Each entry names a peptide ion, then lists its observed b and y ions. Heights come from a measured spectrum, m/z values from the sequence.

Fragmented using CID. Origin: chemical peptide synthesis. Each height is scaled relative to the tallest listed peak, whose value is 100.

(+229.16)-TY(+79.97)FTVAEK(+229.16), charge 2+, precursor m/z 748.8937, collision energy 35
* 331.218 = 16 [b1]
* 376.276 = 94 [y1]
* 505.318 = 56 [y2]
* 574.248 = 9 [b2]
* 576.355 = 100 [y3]
* 675.424 = 37 [y4]
* 721.316 = 23 [b3]
* 776.472 = 37 [y5]
* 822.364 = 8 [b4]
* 921.432 = 25 [b5]
* 923.540 = 35 [y6]
* 992.469 = 41 [b6]
* 1121.512 = 70 [b7]
* 1166.570 = 17 [y7]

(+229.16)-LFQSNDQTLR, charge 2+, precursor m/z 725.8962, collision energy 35
* 288.203 = 3 [y2]
* 316.672 = 2 [y5^2]
* 343.254 = 27 [b1]
* 373.693 = 2 [y6^2]
* 389.251 = 3 [y3]
* 481.239 = 3 [y8^2]
* 490.323 = 19 [b2]
* 517.309 = 90 [y4]
* 554.773 = 2 [y9^2]
* 618.381 = 27 [b3]
* 632.336 = 8 [y5]
* 705.413 = 86 [b4]
* 746.379 = 7 [y6]
* 819.456 = 10 [b5]
* 833.411 = 15 [y7]
* 934.483 = 100 [b6]
* 961.470 = 14 [y8]
* 1062.542 = 10 [b7]
* 1108.538 = 44 [y9]
* 1163.589 = 10 [b8]
* 1276.673 = 20 [b9]

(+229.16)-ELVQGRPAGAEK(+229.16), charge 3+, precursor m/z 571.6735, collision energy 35
* 188.642 = 2 [y1^2]
* 359.213 = 24 [b1]
* 376.276 = 27 [y1]
* 401.237 = 18 [y6^2]
* 456.777 = 71 [b6^2]
* 472.297 = 47 [b2]
* 479.288 = 5 [y7^2]
* 505.318 = 18 [y2]
* 507.798 = 10 [y8^2]
* 540.822 = 15 [b8^2]
* 576.355 = 5 [y3]
* 604.851 = 5 [b10^2]
* 621.362 = 26 [y10^2]
* 633.377 = 34 [y4]
* 669.372 = 27 [b11^2]
* 677.904 = 92 [y11^2]
* 699.424 = 24 [b4]
* 704.414 = 13 [y5]
* 756.445 = 13 [b5]
* 801.467 = 100 [y6]
* 912.546 = 3 [b6]

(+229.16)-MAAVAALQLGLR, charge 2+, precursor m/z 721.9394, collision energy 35
* 345.224 = 6 [y3]
* 361.211 = 47 [b1]
* 385.748 = 1 [y7^2]
* 432.248 = 53 [b2]
* 458.309 = 14 [y4]
* 503.285 = 80 [b3]
* 506.319 = 1 [y10^2]
* 586.367 = 12 [y5]
* 602.353 = 68 [b4]
* 673.390 = 57 [b5]
* 699.451 = 21 [y6]
* 744.428 = 77 [b6]
* 770.488 = 39 [y7]
* 841.525 = 90 [y8]
* 857.512 = 32 [b7]
* 940.594 = 62 [y9]
* 985.570 = 30 [b8]
* 1011.631 = 65 [y10]
* 1082.668 = 100 [y11]
* 1098.654 = 13 [b9]
* 1155.676 = 10 [b10]
* 1268.760 = 10 [b11]

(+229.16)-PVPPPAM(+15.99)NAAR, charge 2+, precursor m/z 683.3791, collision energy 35
* 327.223 = 2 [b1]
* 426.291 = 100 [b2]
* 431.236 = 1 [y4]
* 470.737 = 3 [y9^2]
* 520.271 = 1 [y10^2]
* 523.344 = 3 [b3]
* 620.397 = 1 [b4]
* 649.309 = 1 [y6]
* 746.361 = 2 [y7]
* 788.487 = 3 [b6]
* 843.414 = 6 [y8]
* 935.522 = 1 [b7]
* 940.467 = 97 [y9]
* 1039.535 = 3 [y10]
* 1191.639 = 4 [b10]

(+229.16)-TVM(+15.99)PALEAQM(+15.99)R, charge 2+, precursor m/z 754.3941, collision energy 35
* 331.218 = 29 [b1]
* 430.286 = 43 [b2]
* 521.250 = 100 [y4]
* 577.322 = 86 [b3]
* 650.293 = 14 [y5]
* 858.496 = 29 [b6]
* 931.467 = 71 [y8]
* 987.538 = 71 [b7]
* 1058.575 = 14 [b8]
* 1078.502 = 43 [y9]
* 1177.570 = 14 [y10]
* 1333.669 = 29 [b10]

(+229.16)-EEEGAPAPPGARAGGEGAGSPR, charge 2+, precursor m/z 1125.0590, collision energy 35
* 359.204 = 6 [y3]
* 416.225 = 1 [y4]
* 487.262 = 3 [y5]
* 488.255 = 13 [b2]
* 544.284 = 38 [y6]
* 617.298 = 24 [b3]
* 668.839 = 5 [y15^2]
* 673.326 = 3 [y7]
* 674.319 = 21 [b4]
* 730.348 = 3 [y8]
* 731.878 = 1 [b13^2]
* 745.357 = 41 [b5]
* 752.884 = 7 [y17^2]
* 787.369 = 10 [y9]
* 788.899 = 15 [b15^2]
* 816.914 = 100 [y19^2]
* 842.409 = 13 [b6]
* 853.421 = 8 [b16^2]
* 858.406 = 15 [y10]
* 881.932 = 57 [b17^2]
* 913.446 = 52 [b7]
* 917.450 = 2 [b18^2]
* 945.961 = 98 [b19^2]
* 989.477 = 15 [b20^2]
* 1010.499 = 5 [b8]
* 1014.508 = 1 [y11]
* 1038.003 = 25 [b21^2]
* 1085.545 = 16 [y12]
* 1107.552 = 26 [b9]
* 1142.566 = 2 [y13]
* 1164.573 = 3 [b10]
* 1235.611 = 4 [b11]
* 1239.619 = 2 [y14]
* 1336.672 = 22 [y15]
* 1391.712 = 14 [b12]
* 1407.709 = 1 [y16]
* 1462.749 = 10 [b13]
* 1504.761 = 9 [y17]
* 1519.770 = 7 [b14]
* 1575.799 = 2 [y18]
* 1576.792 = 9 [b15]
* 1632.820 = 17 [y19]
* 1705.834 = 50 [b16]
* 1761.863 = 2 [y20]
* 1762.856 = 6 [b17]
* 1833.893 = 4 [b18]
* 1890.905 = 5 [y21]
* 1977.946 = 8 [b20]

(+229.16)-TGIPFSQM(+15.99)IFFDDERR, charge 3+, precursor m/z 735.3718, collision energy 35
* 230.635 = 33 [y3^2]
* 288.148 = 67 [y4^2]
* 501.323 = 100 [b3]
* 1015.498 = 33 [b15^2]

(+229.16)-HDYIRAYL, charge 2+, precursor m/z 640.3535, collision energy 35
* 295.165 = 3 [y2]
* 366.202 = 4 [y3]
* 367.229 = 12 [b1]
* 379.705 = 2 [b4^2]
* 457.243 = 2 [y7^2]
* 457.756 = 39 [b5^2]
* 482.256 = 97 [b2]
* 493.274 = 15 [b6^2]
* 522.303 = 6 [y4]
* 574.806 = 41 [b7^2]
* 635.388 = 3 [y5]
* 645.319 = 10 [b3]
* 758.403 = 13 [b4]
* 798.451 = 100 [y6]
* 913.478 = 33 [y7]
* 914.505 = 14 [b5]

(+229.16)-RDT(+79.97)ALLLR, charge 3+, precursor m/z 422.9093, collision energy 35
* 175.119 = 8 [y1]
* 193.639 = 2 [b1^2]
* 251.153 = 32 [b2^2]
* 288.203 = 6 [y2]
* 293.208 = 100 [y5^2]
* 341.660 = 25 [b3^2]
* 377.178 = 5 [b4^2]
* 401.287 = 22 [y3]
* 433.720 = 14 [b5^2]
* 441.228 = 3 [y7^2]
* 490.262 = 16 [b6^2]
* 514.371 = 17 [y4]
* 546.804 = 10 [b7^2]
* 585.408 = 50 [y5]
* 766.422 = 2 [y6]

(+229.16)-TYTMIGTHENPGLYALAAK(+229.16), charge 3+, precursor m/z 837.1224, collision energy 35
* 331.218 = 3 [b1]
* 376.276 = 27 [y1]
* 447.313 = 49 [y2]
* 494.281 = 2 [b2]
* 518.350 = 73 [y3]
* 566.850 = 11 [y9^2]
* 567.794 = 18 [b8^2]
* 595.329 = 4 [b3]
* 623.871 = 4 [y10^2]
* 631.434 = 61 [y4]
* 632.316 = 83 [b9^2]
* 689.337 = 100 [b10^2]
* 702.471 = 58 [y5]
* 726.369 = 14 [b4]
* 737.864 = 21 [b11^2]
* 756.922 = 14 [y12^2]
* 766.374 = 34 [b12^2]
* 807.446 = 3 [y13^2]
* 822.916 = 30 [b13^2]
* 839.453 = 8 [b5]
* 865.534 = 66 [y6]
* 892.499 = 2 [y15^2]
* 896.475 = 13 [b6]
* 904.448 = 57 [b14^2]
* 939.966 = 86 [b15^2]
* 978.619 = 15 [y7]
* 996.509 = 97 [b16^2]
* 997.523 = 41 [b7]
* 1008.543 = 1 [y17^2]
* 1032.027 = 91 [b17^2]
* 1035.640 = 12 [y8]
* 1067.546 = 34 [b18^2]
* 1090.075 = 3 [y18^2]
* 1132.693 = 76 [y9]
* 1134.582 = 14 [b8]
* 1246.736 = 19 [y10]
* 1263.624 = 11 [b9]
* 1375.778 = 6 [y11]
* 1377.667 = 21 [b10]

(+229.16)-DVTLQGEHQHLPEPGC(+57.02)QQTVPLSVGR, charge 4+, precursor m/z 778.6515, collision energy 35
* 232.140 = 1 [y2]
* 314.692 = 6 [y6^2]
* 331.209 = 1 [y3]
* 364.227 = 2 [y7^2]
* 418.241 = 5 [y4]
* 444.266 = 1 [b2]
* 478.780 = 1 [y9^2]
* 531.325 = 2 [y5]
* 542.809 = 2 [y10^2]
* 555.293 = 1 [b8^2]
* 571.963 = 5 [b13^3]
* 604.314 = 3 [b14^3]
* 619.322 = 4 [b9^2]
* 622.824 = 1 [y11^2]
* 623.322 = 5 [b15^3]
* 628.378 = 100 [y6]
* 651.335 = 1 [y12^2]
* 658.397 = 2 [b4]
* 668.342 = 2 [y18^3]
* 676.665 = 16 [b16^3]
* 687.852 = 10 [b10^2]
* 699.862 = 48 [y13^2]
* 714.029 = 6 [y19^3]
* 719.351 = 25 [b17^3]
* 727.446 = 20 [y7]
* 744.394 = 20 [b11^2]
* 757.043 = 9 [y20^3]
* 762.037 = 52 [b18^3]
* 764.383 = 2 [y14^2]
* 786.456 = 2 [b5]
* 792.920 = 2 [b12^2]
* 795.720 = 31 [b19^3]
* 812.909 = 2 [y15^2]
* 818.736 = 1 [y22^3]
* 828.494 = 100 [y8]
* 843.477 = 2 [b6]
* 856.431 = 2 [y23^3]
* 857.442 = 81 [b13^2]
* 861.094 = 3 [b21^3]
* 869.451 = 3 [y16^2]
* 890.114 = 1 [y24^3]
* 898.788 = 6 [b22^3]
* 905.968 = 2 [b14^2]
* 923.136 = 2 [y25^3]
* 927.799 = 6 [b23^3]
* 934.479 = 3 [b15^2]
* 937.981 = 2 [y17^2]
* 956.552 = 10 [y9]
* 960.822 = 5 [b24^3]
* 972.520 = 1 [b7]
* 979.829 = 3 [b25^3]
* 1014.494 = 10 [b16^2]
* 1070.539 = 1 [y19^2]
* 1078.523 = 7 [b17^2]
* 1084.611 = 4 [y10]
* 1142.552 = 4 [b18^2]
* 1193.076 = 2 [b19^2]
* 1242.611 = 8 [b20^2]
* 1398.716 = 1 [y13]

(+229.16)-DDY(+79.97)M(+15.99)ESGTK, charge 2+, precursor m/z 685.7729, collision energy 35
* 248.160 = 8 [y2]
* 305.182 = 6 [y3]
* 345.197 = 7 [b1]
* 392.214 = 30 [y4]
* 456.164 = 2 [y7^2]
* 460.224 = 26 [b2]
* 513.678 = 2 [y8^2]
* 521.257 = 5 [y5]
* 668.292 = 100 [y6]
* 703.254 = 7 [b3]
* 850.289 = 5 [b4]
* 911.322 = 15 [y7]
* 979.332 = 26 [b5]
* 1026.349 = 6 [y8]
* 1066.364 = 4 [b6]
* 1123.385 = 6 [b7]
* 1224.433 = 5 [b8]